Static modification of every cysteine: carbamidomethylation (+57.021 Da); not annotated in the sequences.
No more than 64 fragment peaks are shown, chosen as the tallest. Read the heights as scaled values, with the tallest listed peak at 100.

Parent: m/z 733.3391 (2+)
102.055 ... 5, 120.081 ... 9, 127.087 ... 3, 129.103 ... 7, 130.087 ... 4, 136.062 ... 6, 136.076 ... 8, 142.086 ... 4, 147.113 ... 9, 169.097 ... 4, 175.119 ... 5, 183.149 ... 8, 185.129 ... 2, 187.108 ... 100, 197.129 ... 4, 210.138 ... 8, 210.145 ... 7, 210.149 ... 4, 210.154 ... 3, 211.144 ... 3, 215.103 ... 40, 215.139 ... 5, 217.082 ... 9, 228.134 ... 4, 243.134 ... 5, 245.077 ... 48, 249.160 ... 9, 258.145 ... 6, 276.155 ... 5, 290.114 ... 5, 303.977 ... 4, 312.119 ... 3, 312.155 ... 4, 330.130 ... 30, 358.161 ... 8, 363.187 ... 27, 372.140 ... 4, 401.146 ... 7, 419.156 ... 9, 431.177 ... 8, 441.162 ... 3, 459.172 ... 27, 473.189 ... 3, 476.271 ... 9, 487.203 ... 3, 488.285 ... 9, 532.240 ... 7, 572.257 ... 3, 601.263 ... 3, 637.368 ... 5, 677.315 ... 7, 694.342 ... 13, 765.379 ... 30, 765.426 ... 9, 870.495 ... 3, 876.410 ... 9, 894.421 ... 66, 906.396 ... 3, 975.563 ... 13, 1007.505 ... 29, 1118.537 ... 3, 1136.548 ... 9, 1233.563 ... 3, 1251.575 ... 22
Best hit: DVDEIEAW(diox)ISEK (probable)
Elemental formula: C63H96N14O26 | Error: +1.1 ppm | Matched intensity: 79% | Protein: Spectrin alpha chain, non-erythrocytic 1 (Sptan1, P16546) | Protein positions: 1559-1570 | Taxon: Mus musculus | Precursor neutral mass: 1464.664 Da
Annotation: 102.06 [imm. E] | 129.10 [y1-H2O] | 130.09 [y1-NH3] | 147.11 [y1] | 187.11 [a2] | 215.10 [b2] | 215.14 [internal EI-CO] | 217.08 [internal SE] | 243.13 [internal EI] | 245.08 [internal DE] | 258.15 [y2-H2O] | 276.16 [y2] | 290.11 [internal AW(diox)] | 312.12 [b3-H2O] | 330.13 [b3] | 358.16 [internal DEI] | 363.19 [y3] | 401.15 [internal EAW(diox)-H2O] | 419.16 [internal EAW(diox)] | 431.18 [a4] | 441.16 [b4-H2O] | 459.17 [b4] | 476.27 [y4] | 487.20 [internal DEIE] | 532.24 [internal IEAW(diox)] | 572.26 [b5] | 677.32 [y5-NH3] | 694.34 [y5] | 765.38 [y6] | 876.41 [y7-H2O] | 894.42 [y7] | 1007.51 [y8] | 1118.54 [y9-H2O] | 1136.55 [y9] | 1233.56 [y10-H2O] | 1251.58 [y10]

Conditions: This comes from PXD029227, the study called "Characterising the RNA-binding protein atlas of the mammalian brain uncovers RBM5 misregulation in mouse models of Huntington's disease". The sample derives from Mus musculus. Proteins were subjected to digestion with trypsin. Tandem mass spectra were obtained by HCD.